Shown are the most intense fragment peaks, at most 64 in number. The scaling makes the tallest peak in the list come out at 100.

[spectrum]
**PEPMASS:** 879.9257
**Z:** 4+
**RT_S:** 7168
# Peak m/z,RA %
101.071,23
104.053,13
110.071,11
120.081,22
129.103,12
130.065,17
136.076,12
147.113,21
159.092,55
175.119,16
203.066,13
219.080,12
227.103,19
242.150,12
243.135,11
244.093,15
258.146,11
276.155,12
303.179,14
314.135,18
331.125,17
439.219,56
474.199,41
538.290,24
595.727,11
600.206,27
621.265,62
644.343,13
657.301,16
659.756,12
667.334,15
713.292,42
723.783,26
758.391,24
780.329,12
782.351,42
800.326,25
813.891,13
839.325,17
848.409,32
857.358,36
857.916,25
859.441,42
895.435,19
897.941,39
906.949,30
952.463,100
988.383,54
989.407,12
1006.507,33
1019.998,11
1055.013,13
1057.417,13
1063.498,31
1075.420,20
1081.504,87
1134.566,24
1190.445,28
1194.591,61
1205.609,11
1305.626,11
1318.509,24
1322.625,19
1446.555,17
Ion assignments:
- 175.119: y1+
- 303.179: y2+
- 644.343: y5+
- 758.391: y6+
- 859.441: y7+
- 1006.507: y8+
- 1134.566: y9+
- 1205.609: y10+
- 242.150: b3+
- 657.301: b6+
- 813.891: b15++
- 906.949: b17++
- 1019.998: b19++
- 1063.498: b20++
- 1081.504: b10-NH3+
- 848.409: b16-H2O++
- 897.941: b17-H2O++
- 1055.013: b20-NH3++
- 314.135: int PES
- 331.125: int DNT
- 474.199: int ESWA
- 101.071: immonium Q
- 110.071: immonium H
- 120.081: immonium F
- 136.076: immonium Y
- 159.092: immonium W
Assignment: GIAYHN[+0.9840]GVERVDNTVSVPESWAQFTNNNIQR
Estimated confidence: likely

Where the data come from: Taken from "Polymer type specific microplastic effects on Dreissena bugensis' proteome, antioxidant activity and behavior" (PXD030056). The sample material stems from Dreissena rostriformis bugensis. Conditions of this sample: material: digestive gland. Cleaved with trypsin. Mass spectrometer: Q Exactive HF-X.